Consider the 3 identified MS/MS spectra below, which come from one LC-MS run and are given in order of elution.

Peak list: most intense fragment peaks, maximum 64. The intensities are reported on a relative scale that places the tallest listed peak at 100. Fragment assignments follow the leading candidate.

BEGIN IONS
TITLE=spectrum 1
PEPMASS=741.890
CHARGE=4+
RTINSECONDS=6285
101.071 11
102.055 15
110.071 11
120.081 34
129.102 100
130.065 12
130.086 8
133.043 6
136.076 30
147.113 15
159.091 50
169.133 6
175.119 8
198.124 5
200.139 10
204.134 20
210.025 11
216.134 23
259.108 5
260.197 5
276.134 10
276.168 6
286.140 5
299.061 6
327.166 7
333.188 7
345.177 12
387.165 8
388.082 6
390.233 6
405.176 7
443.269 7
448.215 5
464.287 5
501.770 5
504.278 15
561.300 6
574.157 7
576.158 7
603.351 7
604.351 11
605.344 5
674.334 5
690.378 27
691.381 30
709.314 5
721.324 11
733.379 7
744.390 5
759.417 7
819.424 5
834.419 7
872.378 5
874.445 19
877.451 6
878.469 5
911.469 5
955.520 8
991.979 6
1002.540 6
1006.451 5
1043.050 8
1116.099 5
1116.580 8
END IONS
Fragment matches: {"147.113": "y1", "260.197": "y2", "204.134": "y3++", "464.287": "y4", "759.417": "y7", "874.445": "y8", "1002.540": "y9", "501.770": "y9++", "955.520": "y17++", "1116.099": "y20++", "744.390": "y20+++", "216.134": "b2", "345.177": "b3", "733.379": "b6", "129.102": "y1-H2O", "130.086": "y1-NH3", "390.233": "y3-NH3", "198.124": "b2-H2O", "327.166": "b3-H2O", "387.165": "EFQ-H2O internal", "405.176": "EFQ internal", "504.278": "LFKD internal", "101.071": "Imm-Q", "102.055": "Imm-E", "110.071": "Imm-H", "120.081": "Imm-F"}
Putative peptide: SKEFQLFSSPHGKDLLFKDSAHGFLK as its M+1 isotope
Est. probability: 90%
Explained intensity: 50% | Bonds covered: 11 of 25 | Source protein: Serotransferrin (TF, P02787)

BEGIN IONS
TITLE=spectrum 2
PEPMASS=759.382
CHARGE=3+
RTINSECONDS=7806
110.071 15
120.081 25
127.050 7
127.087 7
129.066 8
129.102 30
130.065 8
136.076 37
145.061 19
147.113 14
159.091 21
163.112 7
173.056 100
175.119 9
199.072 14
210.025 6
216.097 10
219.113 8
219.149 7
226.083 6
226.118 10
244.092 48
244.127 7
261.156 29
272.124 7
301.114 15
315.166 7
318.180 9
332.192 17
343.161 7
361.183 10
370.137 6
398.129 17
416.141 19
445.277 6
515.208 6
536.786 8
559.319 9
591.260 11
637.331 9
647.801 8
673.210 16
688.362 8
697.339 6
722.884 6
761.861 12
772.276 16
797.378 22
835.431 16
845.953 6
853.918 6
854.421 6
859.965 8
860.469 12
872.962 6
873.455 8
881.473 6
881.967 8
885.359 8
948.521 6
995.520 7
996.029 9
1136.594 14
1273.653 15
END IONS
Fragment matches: {"147.113": "y1", "261.156": "y2", "332.192": "y3", "445.277": "y4", "559.319": "y5", "688.362": "y6", "835.431": "y7", "948.521": "y8", "1136.594": "y10", "1273.653": "y11", "637.331": "y11++", "722.884": "y12++", "845.953": "y14++", "881.473": "y15++", "173.056": "b2", "244.092": "b3", "301.114": "b4", "416.141": "b5", "515.208": "b6", "129.102": "y1-H2O", "244.127": "y2-NH3", "315.166": "y3-NH3", "872.962": "y15-NH3++", "226.083": "b3-H2O", "398.129": "b5-H2O", "145.061": "a2", "216.097": "a3", "129.066": "GA internal", "219.113": "AF internal", "272.124": "GDV internal", "318.180": "VAF internal", "343.161": "AGDV internal", "110.071": "Imm-H", "120.081": "Imm-F", "881.967": "y15++ iso1"}
Putative peptide: DGAGDVAFVK[Carbamyl]HSTIFENLANK
Est. probability: 99%
Explained intensity: 63% | Bonds covered: 17 of 20 | Source protein: Serotransferrin (TF, P02787)

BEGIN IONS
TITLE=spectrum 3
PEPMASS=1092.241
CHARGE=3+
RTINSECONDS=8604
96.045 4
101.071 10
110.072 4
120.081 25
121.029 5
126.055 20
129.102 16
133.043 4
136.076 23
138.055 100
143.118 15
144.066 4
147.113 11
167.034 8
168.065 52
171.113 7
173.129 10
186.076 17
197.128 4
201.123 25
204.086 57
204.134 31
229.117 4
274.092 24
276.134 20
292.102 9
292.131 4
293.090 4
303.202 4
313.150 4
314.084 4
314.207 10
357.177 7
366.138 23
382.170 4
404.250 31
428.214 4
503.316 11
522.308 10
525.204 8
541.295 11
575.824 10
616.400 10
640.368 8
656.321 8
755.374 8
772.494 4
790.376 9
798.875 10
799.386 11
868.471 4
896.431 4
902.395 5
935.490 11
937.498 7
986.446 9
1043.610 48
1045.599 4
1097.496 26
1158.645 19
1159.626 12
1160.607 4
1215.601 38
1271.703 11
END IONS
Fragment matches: {"147.113": "y1", "204.134": "y2", "303.202": "y3", "404.250": "y4", "503.316": "y5", "616.400": "y6", "772.494": "y8", "1043.610": "y11", "522.308": "y11++", "1158.645": "y12", "201.123": "b2", "314.207": "b3", "1215.601": "b11", "129.102": "y1-H2O", "755.374": "b15-H2O++", "799.386": "b16-NH3++", "173.129": "a2", "313.150": "PGSA internal", "357.177": "QLD internal", "428.214": "PSSGV internal", "541.295": "PSSGVL internal", "101.071": "Imm-Q", "110.072": "Imm-H", "120.081": "Imm-F", "136.076": "Imm-Y"}
Putative peptide: SLIYTIHGSQDPGSASLFQLDPSSGVLVTVGK as its M+1 isotope
Est. probability: 90%
Explained intensity: 42% | Bonds covered: 12 of 31 | Source protein: Protocadherin Fat 2 (FAT2, Q9NYQ8)

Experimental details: Organism of origin: Homo sapiens. Proteins were proteolysed with trypsin. Fragment ions were generated by HCD.